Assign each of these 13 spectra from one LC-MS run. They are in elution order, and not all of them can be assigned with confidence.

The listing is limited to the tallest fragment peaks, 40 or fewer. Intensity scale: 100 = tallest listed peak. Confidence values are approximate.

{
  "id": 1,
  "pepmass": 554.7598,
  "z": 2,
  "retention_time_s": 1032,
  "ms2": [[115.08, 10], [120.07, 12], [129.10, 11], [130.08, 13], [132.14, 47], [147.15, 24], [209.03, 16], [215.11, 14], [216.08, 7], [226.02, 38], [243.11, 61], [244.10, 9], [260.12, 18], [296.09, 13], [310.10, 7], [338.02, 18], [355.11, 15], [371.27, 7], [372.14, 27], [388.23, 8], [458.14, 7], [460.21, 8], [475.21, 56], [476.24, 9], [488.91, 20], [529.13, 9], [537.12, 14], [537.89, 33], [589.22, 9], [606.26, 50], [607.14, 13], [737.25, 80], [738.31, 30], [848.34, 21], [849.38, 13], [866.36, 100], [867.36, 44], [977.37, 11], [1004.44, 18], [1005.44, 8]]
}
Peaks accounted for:
* 147.15 = y1+
* 260.12 = y2+
* 388.23 = y3+
* 475.21 = y4+
* 606.26 = y5+
* 737.25 = y6+
* 866.36 = y7+
* 243.11 = b2+
* 372.14 = b3+
* 129.10 = y1-H2O+
* 130.08 = y1-NH3+
* 371.27 = y3-NH3+
* 458.14 = y4-NH3+
* 589.22 = y5-NH3+
* 848.34 = y7-H2O+
* 977.37 = y8-NH3+
* 488.91 = y8-H2O++
* 226.02 = b2-NH3+
* 355.11 = b3-NH3+
* 215.11 = a2+
* 476.24 = y4+ isotope
* 607.14 = y5+ isotope
* 738.31 = y6+ isotope
* 867.36 = y7+ isotope
Peptide: NQEMMSQIK
Estimated confidence: 99%
Next best: none in contention
Bonds covered: 7 of 8; Protein's organism: Homo sapiens; Neutral mass: 1107.505 Da

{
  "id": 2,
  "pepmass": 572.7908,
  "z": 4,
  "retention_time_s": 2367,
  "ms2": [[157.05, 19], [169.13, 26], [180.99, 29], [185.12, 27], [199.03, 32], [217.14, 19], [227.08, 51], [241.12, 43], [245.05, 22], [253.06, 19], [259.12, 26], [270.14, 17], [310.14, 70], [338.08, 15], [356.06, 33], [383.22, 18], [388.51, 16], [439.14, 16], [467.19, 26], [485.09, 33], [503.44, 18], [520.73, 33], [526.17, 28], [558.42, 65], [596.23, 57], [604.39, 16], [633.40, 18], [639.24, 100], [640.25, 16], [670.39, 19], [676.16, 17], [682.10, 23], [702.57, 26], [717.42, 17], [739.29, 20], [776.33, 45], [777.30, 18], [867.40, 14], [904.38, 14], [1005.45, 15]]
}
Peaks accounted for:
* 310.14 = y2+
* 439.14 = y3+
* 526.17 = y4+
* 639.24 = y5+
* 776.33 = y6+
* 904.38 = y7+
* 1005.45 = y8+
* 503.44 = y8++
* 604.39 = y10++
* 702.57 = y12++
* 520.73 = y13+++
* 558.42 = y14+++
* 596.23 = y15+++
* 682.10 = y17+++
* 245.05 = b2+
* 227.08 = b2-H2O+
* 356.06 = b3-H2O+
* 485.09 = b4-H2O+
* 867.40 = b7-H2O+
* 640.25 = y5+ isotope
* 777.30 = y6+ isotope
Peptide: EDEELLRPVTTTQHLSEYK
Estimated confidence: 99%
Next best: none in contention
Bonds covered: 13 of 18; Protein's organism: Homo sapiens; Neutral mass: 2287.134 Da

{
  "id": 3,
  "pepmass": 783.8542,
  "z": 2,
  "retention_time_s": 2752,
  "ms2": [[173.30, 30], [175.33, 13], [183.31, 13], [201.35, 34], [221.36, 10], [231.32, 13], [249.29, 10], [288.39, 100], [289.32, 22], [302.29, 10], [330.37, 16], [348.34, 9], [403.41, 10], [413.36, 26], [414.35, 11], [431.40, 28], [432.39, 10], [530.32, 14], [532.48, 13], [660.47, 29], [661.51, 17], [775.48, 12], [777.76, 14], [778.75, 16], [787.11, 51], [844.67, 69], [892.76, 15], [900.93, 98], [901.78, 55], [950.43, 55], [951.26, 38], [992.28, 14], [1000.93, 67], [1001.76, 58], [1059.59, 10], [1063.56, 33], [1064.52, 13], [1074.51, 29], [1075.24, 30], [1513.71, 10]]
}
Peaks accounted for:
* 175.33 = y1+
* 431.40 = y4+
* 530.32 = y5+
* 330.37 = y6++
* 1063.56 = y9+
* 532.48 = y9++
* 403.41 = b3+
* 413.36 = y4-H2O+
* 432.39 = y4+ isotope
* 1064.52 = y9+ isotope
Peptide: WSETPC[+57.0215]FEVANAR
Estimated confidence: 90%
Next best: none in contention
Bonds covered: 6 of 12; Protein's organism: Homo sapiens; Neutral mass: 1565.694 Da

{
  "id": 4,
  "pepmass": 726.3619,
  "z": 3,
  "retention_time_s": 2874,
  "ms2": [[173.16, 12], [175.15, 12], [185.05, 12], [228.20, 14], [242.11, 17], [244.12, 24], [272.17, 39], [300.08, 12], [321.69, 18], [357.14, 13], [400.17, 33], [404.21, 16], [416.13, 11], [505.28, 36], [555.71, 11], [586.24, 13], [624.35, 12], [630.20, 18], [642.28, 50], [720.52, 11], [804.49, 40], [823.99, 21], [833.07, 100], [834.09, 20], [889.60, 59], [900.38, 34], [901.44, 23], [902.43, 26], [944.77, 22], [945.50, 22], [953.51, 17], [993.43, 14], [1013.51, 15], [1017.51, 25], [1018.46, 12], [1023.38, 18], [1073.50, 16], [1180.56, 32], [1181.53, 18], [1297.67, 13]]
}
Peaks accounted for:
* 175.15 = y1+
* 404.21 = y4+
* 505.28 = y5+
* 642.28 = y6+
* 321.69 = y6++
* 902.43 = y8+
* 1017.51 = y9+
* 1180.56 = y10+
* 804.49 = y14++
* 833.07 = y15++
* 555.71 = y15+++
* 889.60 = y16++
* 953.51 = y17++
* 173.16 = b2+
* 272.17 = b3+
* 400.17 = b4+
* 624.35 = y6-H2O+
* 823.99 = y15-H2O++
* 244.12 = a3+
* 993.43 = b19-NH3++ or b19-H2O++
* 720.52 = precursor-H2O+++
* 1018.46 = y9+ isotope
* 1181.53 = y10+ isotope
Peptide: DGVQLGPSDKYDFLHTAGTR
Estimated confidence: 99%
Next best: none in contention
Bonds covered: 12 of 19; Protein's organism: Homo sapiens; Neutral mass: 2176.064 Da

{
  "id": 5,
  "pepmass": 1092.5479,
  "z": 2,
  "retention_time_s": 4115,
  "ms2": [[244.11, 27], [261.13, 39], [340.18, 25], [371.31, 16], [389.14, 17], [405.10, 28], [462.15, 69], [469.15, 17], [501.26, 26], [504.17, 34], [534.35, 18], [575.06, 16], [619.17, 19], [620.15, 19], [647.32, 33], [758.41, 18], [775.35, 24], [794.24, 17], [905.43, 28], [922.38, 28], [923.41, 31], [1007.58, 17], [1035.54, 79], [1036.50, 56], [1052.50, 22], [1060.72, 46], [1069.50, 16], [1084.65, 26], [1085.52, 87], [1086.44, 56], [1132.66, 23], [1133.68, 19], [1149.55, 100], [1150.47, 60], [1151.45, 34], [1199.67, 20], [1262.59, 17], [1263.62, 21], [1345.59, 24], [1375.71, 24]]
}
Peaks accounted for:
* 261.13 = y2+
* 462.15 = y4+
* 1052.50 = y9+
* 1149.55 = y10+
* 1262.59 = y11+
* 371.31 = b3+
* 647.32 = b5+
* 775.35 = b6+
* 922.38 = b7+
* 1035.54 = b8+
* 1132.66 = b9+
* 1263.62 = b10+
* 244.11 = y2-NH3+
* 501.26 = b4-NH3+
* 758.41 = b6-NH3+
* 905.43 = b7-NH3+
* 1007.58 = a8+
* 1036.50 = b8+ isotope
* 1133.68 = b9+ isotope
* 1150.47 = y10+ isotope
Peptide: KIEFEQFLPMM[+15.9949]QAISNNK
Estimated confidence: 60%
Next best: KIEFEQFLPM[+15.9949]MQAISNNK, 35%
Protein's organism: Homo sapiens; Neutral mass: 2183.081 Da

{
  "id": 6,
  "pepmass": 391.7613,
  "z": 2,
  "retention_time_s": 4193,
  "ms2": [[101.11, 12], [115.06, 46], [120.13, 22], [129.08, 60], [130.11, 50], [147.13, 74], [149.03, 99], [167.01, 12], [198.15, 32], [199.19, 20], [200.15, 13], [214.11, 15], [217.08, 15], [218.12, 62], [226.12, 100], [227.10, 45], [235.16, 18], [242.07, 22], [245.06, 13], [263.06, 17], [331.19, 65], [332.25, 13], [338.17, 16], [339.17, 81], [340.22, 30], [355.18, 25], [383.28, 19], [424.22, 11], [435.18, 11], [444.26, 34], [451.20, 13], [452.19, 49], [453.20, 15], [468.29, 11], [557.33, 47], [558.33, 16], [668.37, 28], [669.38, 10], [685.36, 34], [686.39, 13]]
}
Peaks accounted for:
* 147.13 = y1+
* 557.33 = y5+
* 685.36 = y6+
* 226.12 = b2+
* 129.08 = y1-H2O+
* 339.17 = y3-H2O+
* 668.37 = y6-NH3+
* 198.15 = a2+
* 558.33 = y5+ isotope
* 669.38 = y6-NH3+ isotope
* 686.39 = y6+ isotope
Peptide: PKSLLPK
Estimated confidence: 35%
Next best: KPILSPK, 30%
Neutral mass: 781.508 Da

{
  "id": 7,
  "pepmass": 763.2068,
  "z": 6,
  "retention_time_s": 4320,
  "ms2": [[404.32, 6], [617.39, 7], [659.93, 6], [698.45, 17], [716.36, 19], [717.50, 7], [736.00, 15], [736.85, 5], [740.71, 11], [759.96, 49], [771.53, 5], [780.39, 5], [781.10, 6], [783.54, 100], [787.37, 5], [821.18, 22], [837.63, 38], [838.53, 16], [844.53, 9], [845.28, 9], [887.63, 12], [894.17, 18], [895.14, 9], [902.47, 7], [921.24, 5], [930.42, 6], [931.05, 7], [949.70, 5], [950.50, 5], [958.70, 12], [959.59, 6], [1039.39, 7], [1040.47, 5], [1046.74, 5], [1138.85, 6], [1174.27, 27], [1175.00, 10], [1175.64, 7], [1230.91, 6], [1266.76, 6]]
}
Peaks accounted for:
* 404.32 = y3+
* 617.39 = y5+
* 716.36 = y6+
* 787.37 = y7+
* 902.47 = y8+
* 780.39 = y13++
* 837.63 = y14++
* 894.17 = y15++
* 958.70 = y16++
* 1046.74 = b18++
* 1138.85 = b20++
* 1174.27 = b21++
* 783.54 = b21+++
* 1230.91 = b22++
* 821.18 = b22+++
* 844.53 = b23+++
* 698.45 = y6-H2O+
* 717.50 = y6+ isotope
Peptide: KHEAFESDLAAHQDRVEQIAAIAQELNELDYHDAVNVNDR
Estimated confidence: 90%
Next best: none in contention
Bonds covered: 14 of 39; Protein's organism: Homo sapiens; Neutral mass: 4573.197 Da

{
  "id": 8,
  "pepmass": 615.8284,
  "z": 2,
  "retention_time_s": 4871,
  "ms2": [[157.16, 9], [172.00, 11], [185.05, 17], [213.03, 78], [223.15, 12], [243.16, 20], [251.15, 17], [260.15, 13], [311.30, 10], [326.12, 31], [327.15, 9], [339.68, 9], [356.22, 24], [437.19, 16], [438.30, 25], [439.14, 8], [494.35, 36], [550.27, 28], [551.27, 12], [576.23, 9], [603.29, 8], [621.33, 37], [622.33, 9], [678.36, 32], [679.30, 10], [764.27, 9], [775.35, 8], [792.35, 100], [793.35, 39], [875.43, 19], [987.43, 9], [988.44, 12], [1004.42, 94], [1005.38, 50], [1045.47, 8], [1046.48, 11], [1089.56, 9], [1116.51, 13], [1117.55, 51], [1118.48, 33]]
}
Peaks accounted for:
* 260.15 = y2+
* 875.43 = y7+
* 438.30 = y7++
* 988.44 = y8+
* 1117.55 = y9+
* 243.16 = b2+
* 356.22 = b3+
* 550.27 = y9-H2O++
* 1118.48 = y9+ isotope
Peptide: LELQMNQNIK
Estimated confidence: 90%
Next best: none in contention
Bonds covered: 4 of 9; Protein's organism: Homo sapiens; Neutral mass: 1229.642 Da

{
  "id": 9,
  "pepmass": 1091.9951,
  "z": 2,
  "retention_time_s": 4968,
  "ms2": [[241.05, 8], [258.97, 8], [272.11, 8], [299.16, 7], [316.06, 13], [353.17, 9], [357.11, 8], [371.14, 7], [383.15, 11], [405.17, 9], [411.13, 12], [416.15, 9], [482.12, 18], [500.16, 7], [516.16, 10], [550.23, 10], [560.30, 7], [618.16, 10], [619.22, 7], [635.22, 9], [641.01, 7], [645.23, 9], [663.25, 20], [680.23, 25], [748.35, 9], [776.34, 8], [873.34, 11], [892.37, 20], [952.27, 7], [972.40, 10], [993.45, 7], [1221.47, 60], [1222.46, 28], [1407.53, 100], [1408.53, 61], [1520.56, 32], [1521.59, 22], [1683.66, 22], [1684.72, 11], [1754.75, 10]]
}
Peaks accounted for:
* 680.23 = y6+
* 892.37 = y8+
* 993.45 = y9+
* 1221.47 = y11+
* 1407.53 = y12+
* 1520.56 = y13+
* 1683.66 = y14+
* 1754.75 = y15+
* 258.97 = b2+
* 316.06 = b3+
* 500.16 = b5+
* 663.25 = b6+
* 776.34 = b7+
* 241.05 = b2-H2O+
* 299.16 = b3-NH3+
* 411.13 = b4-H2O+
* 482.12 = b5-H2O+
* 645.23 = b6-H2O+
* 635.22 = a6+
* 748.35 = a7+
* 1222.46 = y11+ isotope
* 1408.53 = y12+ isotope
* 1521.59 = y13+ isotope
* 1684.72 = y14+ isotope
Peptide: EEGLAYIWMPTPDMSTEGR
Estimated confidence: 99%
Next best: none in contention
Bonds covered: 10 of 18; Protein's organism: Homo sapiens; Neutral mass: 2181.976 Da

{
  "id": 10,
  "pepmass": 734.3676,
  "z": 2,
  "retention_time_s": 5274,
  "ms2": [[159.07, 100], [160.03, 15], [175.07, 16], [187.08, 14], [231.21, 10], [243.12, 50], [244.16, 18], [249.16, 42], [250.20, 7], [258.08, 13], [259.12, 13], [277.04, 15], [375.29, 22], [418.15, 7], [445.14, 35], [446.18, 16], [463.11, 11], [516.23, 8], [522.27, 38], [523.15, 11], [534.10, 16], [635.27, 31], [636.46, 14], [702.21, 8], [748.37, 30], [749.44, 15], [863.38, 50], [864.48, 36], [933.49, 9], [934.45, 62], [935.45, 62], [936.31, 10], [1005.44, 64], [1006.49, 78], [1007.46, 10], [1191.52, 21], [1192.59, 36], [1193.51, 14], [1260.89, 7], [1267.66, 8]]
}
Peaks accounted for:
* 175.07 = y1+
* 522.27 = y4+
* 635.27 = y5+
* 748.37 = y6+
* 863.38 = y7+
* 934.45 = y8+
* 1005.44 = y9+
* 1191.52 = y10+
* 277.04 = b2+
* 463.11 = b3+
* 534.10 = b4+
* 259.12 = b2-H2O+
* 445.14 = b3-H2O+
* 516.23 = b4-H2O+
* 702.21 = b6-H2O+
* 249.16 = a2+
* 159.07 = Imm-W
* 523.15 = y4+ isotope
* 636.46 = y5+ isotope
* 749.44 = y6+ isotope
Peptide: EFWAADIIFAER
Estimated confidence: 99%
Next best: none in contention
Bonds covered: 8 of 11; Protein's organism: Homo sapiens; Neutral mass: 1466.721 Da

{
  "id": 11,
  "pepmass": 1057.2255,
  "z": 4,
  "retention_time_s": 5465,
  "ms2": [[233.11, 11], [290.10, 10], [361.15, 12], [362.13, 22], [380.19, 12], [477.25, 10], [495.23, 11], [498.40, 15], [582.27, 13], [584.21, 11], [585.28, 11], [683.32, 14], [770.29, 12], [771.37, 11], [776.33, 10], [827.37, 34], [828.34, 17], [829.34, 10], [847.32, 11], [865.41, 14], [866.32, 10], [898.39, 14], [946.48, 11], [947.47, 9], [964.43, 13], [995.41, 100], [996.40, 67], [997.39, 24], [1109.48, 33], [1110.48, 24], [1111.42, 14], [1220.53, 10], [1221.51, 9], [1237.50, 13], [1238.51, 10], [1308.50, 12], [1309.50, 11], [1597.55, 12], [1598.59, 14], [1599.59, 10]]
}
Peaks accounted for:
* 495.23 = y4+
* 582.27 = y5+
* 683.32 = y6+
* 770.29 = y7+
* 827.37 = y8+
* 898.39 = y9+
* 995.41 = y10+
* 498.40 = y10++
* 1109.48 = y11+
* 1237.50 = y12+
* 1308.50 = y13+
* 1597.55 = y15+
* 233.11 = b2+
* 380.19 = b3+
* 865.41 = b8+
* 964.43 = b9+
* 477.25 = y4-H2O+
* 1220.53 = y12-NH3+
* 362.13 = b3-H2O+
* 776.33 = b7-H2O+
* 946.48 = b9-H2O+
* 828.34 = y8+ isotope
* 866.32 = b8+ isotope
* 996.40 = y10+ isotope
* 1110.48 = y11+ isotope
* 1221.51 = y12-NH3+ isotope
* 1238.51 = y12+ isotope
* 1309.50 = y13+ isotope
* 1598.59 = y15+ isotope
Peptide: MTFIDSVAVIQMNNLSTEDSGDFIC[+57.0215]EAQNPAGSTSC[+57.0215]STK
Estimated confidence: 90%
Next best: none in contention
Bonds covered: 15 of 38; Protein's organism: Homo sapiens; Neutral mass: 4224.873 Da

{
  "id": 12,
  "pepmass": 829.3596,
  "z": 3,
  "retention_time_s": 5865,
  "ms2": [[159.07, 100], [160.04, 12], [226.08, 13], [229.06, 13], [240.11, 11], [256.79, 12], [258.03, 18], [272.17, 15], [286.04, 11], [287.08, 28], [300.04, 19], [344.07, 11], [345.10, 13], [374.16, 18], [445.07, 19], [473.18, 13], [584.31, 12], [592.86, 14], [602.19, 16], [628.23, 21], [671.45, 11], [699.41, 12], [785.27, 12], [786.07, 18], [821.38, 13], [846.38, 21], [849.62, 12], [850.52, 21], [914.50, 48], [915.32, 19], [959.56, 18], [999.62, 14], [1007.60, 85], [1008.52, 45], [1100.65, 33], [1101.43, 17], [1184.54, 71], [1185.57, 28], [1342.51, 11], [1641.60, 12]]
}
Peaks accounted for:
* 374.16 = y3+
* 671.45 = y10++
* 785.27 = y12++
* 849.62 = y13++
* 914.50 = y14++
* 1007.60 = y15++
* 1100.65 = y16++
* 287.08 = b2+
* 473.18 = b3+
* 999.62 = b14++
* 258.03 = y2-NH3+
* 445.07 = a3+
* 159.07 = Imm-W
Peptide: [+42.0106]-MLWWEEVEDC[+57.0215]YEREDVQK
Estimated confidence: 90%
Next best: none in contention
Bonds covered: 8 of 17; Protein's organism: Homo sapiens; Neutral mass: 2485.057 Da

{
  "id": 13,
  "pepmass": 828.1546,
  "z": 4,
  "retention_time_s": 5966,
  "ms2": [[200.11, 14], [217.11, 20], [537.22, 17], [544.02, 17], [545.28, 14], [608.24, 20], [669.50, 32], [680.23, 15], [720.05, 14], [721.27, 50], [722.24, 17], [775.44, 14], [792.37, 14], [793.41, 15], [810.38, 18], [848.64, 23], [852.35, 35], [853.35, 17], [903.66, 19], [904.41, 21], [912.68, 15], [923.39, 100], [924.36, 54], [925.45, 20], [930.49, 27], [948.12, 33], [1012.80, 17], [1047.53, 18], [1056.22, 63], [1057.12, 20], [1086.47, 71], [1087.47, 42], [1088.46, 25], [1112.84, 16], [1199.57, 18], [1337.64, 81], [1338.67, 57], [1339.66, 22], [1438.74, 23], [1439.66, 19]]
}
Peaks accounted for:
* 680.23 = y6+
* 793.41 = y7+
* 930.49 = y8+
* 1337.64 = y11+
* 669.50 = y11++
* 1438.74 = y12+
* 720.05 = y12++
* 848.64 = y14++
* 912.68 = y15++
* 948.12 = y16++
* 1012.80 = y17++
* 1056.22 = y18++
* 1112.84 = y19++
* 537.22 = b5+
* 608.24 = b6+
* 721.27 = b7+
* 852.35 = b8+
* 923.39 = b9+
* 1086.47 = b10+
* 544.02 = b10++
* 1199.57 = b11+
* 775.44 = y7-H2O+
* 722.24 = b7+ isotope
* 853.35 = b8+ isotope
* 924.36 = b9+ isotope
* 1087.47 = b10+ isotope
* 1338.67 = y11+ isotope
* 1439.66 = y12+ isotope
Peptide: DNHGIALMAYISEAQEQTPFYHLFSEAVK
Estimated confidence: 99%
Next best: none in contention
Bonds covered: 16 of 28; Protein's organism: Homo sapiens; Neutral mass: 3308.589 Da

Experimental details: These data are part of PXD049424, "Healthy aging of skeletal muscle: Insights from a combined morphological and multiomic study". The sample analysed here came from Homo sapiens. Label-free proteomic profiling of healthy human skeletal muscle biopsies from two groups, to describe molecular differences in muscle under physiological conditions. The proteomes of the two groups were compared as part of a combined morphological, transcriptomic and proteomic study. Cryosections lysed in SDS buffer with sonication, reduced (TCEP), alkylated (IAA), S-Trap trypsin digestion; nano-LC C18 120 min gradient, DIA acquisition on Orbitrap with iRT standards; MaxQuant library-based LFQ. Sample details: material: skeletal muscle biopsy; clinical group: healthy (no neuromuscular disorder); extract: whole tissue protein lysate, tryptic digest. Enzymatic digestion was performed using trypsin. These are HCD spectra acquired on Orbitrap Fusion Lumos. Fragment tolerance: 0.5 m/z.